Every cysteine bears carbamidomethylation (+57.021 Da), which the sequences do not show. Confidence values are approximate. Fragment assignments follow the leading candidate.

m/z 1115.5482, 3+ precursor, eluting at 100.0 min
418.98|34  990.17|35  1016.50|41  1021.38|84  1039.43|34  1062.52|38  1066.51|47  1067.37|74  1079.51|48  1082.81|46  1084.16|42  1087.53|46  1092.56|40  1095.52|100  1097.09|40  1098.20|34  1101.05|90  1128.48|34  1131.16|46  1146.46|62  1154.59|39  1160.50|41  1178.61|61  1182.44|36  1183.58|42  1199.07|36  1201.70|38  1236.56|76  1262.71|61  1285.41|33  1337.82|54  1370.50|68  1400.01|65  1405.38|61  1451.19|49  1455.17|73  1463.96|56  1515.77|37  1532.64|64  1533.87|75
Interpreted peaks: 418.98 = y4+, 1021.38 = y10+, 1092.56 = y11+, 1178.61 = y24++, 1405.38 = b28-H2O++, 1463.96 = b29++, 1532.64 = b15+
Possible peptides:
- EALISSFLQGTSQAVSAQMSESAGFADLVGQSK	60%
Observed mass: 3343.623 Da

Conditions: Digestion: trypsin. The experiment used CID for fragmentation. Fragment masses are of low resolution, good to about 0.5 m/z.